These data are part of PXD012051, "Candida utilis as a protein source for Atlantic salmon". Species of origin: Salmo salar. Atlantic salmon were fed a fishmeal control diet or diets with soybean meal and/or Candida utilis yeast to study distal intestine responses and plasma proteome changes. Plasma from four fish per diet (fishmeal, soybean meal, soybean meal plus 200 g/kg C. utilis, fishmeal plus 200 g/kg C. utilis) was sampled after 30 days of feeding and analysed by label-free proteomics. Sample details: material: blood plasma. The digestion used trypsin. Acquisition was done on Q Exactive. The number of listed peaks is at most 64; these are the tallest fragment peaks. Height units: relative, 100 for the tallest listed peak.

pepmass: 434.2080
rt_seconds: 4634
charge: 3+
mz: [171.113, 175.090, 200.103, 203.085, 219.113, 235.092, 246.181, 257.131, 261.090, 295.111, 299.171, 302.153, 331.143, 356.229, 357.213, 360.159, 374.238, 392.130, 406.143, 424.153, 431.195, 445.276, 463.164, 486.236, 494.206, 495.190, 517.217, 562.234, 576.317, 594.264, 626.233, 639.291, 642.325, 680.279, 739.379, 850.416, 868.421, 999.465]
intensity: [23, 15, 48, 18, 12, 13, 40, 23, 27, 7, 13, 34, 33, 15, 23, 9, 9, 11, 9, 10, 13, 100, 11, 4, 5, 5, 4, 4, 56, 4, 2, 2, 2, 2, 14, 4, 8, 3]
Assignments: [(171.113, "b2"), (175.090, "internal AM-CO"), (200.103, "internal AQ"), (203.085, "internal AM"), (246.181, "y2"), (261.090, "internal ME"), (295.111, "internal YM"), (299.171, "internal AQV"), (302.153, "b3"), (331.143, "internal MAQ"), (356.229, "y3-H2O"), (357.213, "y3-NH3"), (374.238, "y3"), (392.130, "internal MME"), (406.143, "internal MEY-H2O"), (424.153, "internal MEY"), (445.276, "y4"), (463.164, "internal AMME"), (494.206, "internal YMAQ"), (495.190, "internal EYMA"), (562.234, "b5"), (576.317, "y5"), (739.379, "y6"), (850.416, "y7-H2O"), (868.421, "y7"), (999.465, "y8")]
Peptide: VAMMEYMAQVK
ID confidence: 0.99
Close rivals: none
Modified residues: none; Calculated monoisotopic mass: 1299.6025 Da; Precursor mass error: -0.3 ppm; Backbone bonds with an ion: 8 of 10; Protein match: Apolipoprotein A-I (APOA1, B5XBH3); Position in protein: 34-44; Stretches of unproven order: V1-A2, V10-K11